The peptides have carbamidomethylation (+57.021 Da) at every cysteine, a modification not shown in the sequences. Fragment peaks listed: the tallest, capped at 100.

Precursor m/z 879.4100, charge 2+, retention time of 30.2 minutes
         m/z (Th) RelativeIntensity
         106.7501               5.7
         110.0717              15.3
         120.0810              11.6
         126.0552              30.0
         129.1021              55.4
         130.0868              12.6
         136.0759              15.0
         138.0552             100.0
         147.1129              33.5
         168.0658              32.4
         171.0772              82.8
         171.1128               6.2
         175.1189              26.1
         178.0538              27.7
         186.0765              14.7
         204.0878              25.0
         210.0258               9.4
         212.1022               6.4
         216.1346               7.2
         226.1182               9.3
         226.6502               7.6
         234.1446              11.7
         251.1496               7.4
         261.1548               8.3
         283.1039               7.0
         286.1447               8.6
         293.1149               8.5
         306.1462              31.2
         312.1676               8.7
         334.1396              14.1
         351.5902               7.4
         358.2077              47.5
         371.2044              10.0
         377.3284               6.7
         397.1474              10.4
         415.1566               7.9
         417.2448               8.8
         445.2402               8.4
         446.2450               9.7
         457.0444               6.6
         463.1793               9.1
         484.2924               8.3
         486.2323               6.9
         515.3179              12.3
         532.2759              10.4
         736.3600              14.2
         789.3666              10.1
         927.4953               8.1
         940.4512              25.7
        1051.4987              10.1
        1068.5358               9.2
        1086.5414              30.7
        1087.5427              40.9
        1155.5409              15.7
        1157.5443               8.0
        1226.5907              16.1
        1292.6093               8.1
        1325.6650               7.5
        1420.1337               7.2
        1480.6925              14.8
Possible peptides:
- SSGGGSVASQGFGFSSPNK (very strong, 99%)
Mods: none | Chemical formula: C74H112N22O28 | Theoretical neutral mass: 1756.8016 Da | Precursor error: +2.2 ppm | Share of listed intensity explained: 26% | Cleavages seen: 9 of 18 | Protein's organism: Homo sapiens | Neutral mass: 1756.805 Da | Residues whose order the peaks leave open: S1-V7, S9-Q10, G11-F12, G13-F14
Fragment assignments: 120.0810 [Imm-F] | 129.1021 [y(1)-H2O] | 130.0868 [y(1)-NH3] | 147.1129 [y(1)] | 261.1548 [y(2)] | 358.2077 [y(3)] | 415.1566 [b(6)-H2O] | 445.2402 [y(4)] | 532.2759 [y(5)] | 736.3600 [y(7)] | 940.4512 [y(9)] | 1155.5409 [y(11)] | 1226.5907 [y(12)]

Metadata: Taxon: Homo sapiens. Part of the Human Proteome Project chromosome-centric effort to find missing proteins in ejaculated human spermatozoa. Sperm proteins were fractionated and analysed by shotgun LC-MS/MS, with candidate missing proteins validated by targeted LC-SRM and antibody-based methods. Conditions of this sample: material: ejaculated spermatozoa. The technique used to fragment the peptides was HCD.